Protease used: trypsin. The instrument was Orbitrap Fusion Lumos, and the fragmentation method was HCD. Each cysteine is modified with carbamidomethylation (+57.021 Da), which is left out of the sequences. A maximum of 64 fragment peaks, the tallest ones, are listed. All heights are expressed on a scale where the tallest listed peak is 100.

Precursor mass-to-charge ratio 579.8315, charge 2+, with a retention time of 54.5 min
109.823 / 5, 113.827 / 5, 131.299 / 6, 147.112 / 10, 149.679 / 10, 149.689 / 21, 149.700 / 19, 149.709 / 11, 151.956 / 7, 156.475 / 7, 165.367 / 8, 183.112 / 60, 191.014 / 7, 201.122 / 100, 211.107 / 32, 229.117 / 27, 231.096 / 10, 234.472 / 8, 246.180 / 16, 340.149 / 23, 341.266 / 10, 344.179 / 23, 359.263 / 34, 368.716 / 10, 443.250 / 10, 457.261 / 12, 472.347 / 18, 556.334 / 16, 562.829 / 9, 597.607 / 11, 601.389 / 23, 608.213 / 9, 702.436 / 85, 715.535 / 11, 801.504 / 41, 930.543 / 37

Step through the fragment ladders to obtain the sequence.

Neutral precursor mass: 1157.648 Da, from m/z 579.8315 at charge 2+.

y series from the C-terminal end, starting value H2O + H+ (19.018):
y1 147.112: +128.094 = K
y2 246.180: +99.068 = V
y3 359.263: +113.083 = L/I
y4 472.347: +113.084 = L/I
y5 601.389: +129.042 = E
y6 702.436: +101.047 = T
y7 801.504: +99.068 = V
y8 930.543: +129.039 = E
Gap between the last y ion and the whole peptide (MH+): 228.11 = possibly D + L/I, or E + V, or M + P

That gives [gap 228.11]EVTELLVK; these steps do not settle the rest. Any L could be I.

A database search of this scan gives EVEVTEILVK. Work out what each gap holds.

EV weighs 228.111, for the gap of 228.11.
Its calculated mass is 1157.654 Da, and the precursor gives 1157.648.

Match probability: 99%
Peak assignments: 147.112: y1, 246.180: y2, 359.263: y3, 472.347: y4, 601.389: y5, 702.436: y6, 801.504: y7, 930.543: y8, 229.117: b2, 457.261: y8-NH3^2, 211.107: b2-H2O, 340.149: b3-H2O, 201.122: a2, 231.096: int TE, 344.179: int TEI, 443.250: int VTEI